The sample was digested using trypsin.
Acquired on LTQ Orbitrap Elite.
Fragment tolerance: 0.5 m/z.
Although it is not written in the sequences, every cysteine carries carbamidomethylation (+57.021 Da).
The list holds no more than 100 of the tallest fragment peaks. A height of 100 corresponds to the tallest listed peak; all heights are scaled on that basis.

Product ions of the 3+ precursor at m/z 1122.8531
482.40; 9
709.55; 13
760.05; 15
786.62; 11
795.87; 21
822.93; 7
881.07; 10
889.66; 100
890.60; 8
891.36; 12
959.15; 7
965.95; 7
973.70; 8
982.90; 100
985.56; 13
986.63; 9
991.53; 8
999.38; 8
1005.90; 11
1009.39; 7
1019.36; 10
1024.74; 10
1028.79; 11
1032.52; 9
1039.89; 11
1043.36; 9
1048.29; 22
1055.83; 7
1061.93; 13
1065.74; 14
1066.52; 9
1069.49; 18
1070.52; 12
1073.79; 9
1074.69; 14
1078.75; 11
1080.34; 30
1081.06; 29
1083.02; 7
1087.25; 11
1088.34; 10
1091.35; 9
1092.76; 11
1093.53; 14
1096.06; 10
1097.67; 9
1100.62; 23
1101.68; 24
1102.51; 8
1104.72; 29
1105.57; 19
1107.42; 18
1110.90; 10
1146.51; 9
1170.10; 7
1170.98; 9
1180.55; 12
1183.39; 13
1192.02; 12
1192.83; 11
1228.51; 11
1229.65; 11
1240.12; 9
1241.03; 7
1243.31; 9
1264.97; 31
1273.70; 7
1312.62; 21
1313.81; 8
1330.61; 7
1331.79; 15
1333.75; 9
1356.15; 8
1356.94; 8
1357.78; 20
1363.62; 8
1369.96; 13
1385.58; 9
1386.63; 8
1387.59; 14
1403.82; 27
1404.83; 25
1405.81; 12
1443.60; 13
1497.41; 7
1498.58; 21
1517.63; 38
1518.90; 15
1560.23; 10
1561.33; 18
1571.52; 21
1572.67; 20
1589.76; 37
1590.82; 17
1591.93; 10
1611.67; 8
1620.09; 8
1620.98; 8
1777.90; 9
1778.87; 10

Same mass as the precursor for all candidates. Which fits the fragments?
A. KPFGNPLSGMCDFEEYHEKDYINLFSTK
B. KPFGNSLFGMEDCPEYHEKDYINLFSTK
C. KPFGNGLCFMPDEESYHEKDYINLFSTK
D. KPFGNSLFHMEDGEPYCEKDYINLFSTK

D (KPFGNSLFHMEDGEPYCEKDYINLFSTK). Matched b and y ions stand at 16 for A, 17 for B, 15 for C and 26 for D.

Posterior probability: 99%
Fragment assignments: y4 at 482.40, y6 at 709.55, y8 at 985.56, y9 at 1100.62, y11 at 1357.78, y12 at 1517.63, y14 at 1777.90, y14^2 at 889.66, y16^2 at 982.90, y18^2 at 1104.72, y19^2 at 1170.10, y26^2 at 1571.52, y27^2 at 1620.09, b14 at 1589.76, b26^2 at 1560.23, y16-H2O^2 at 973.70, y8 iso1 at 986.63, b14 iso1 at 1590.82, y14 iso1 at 1778.87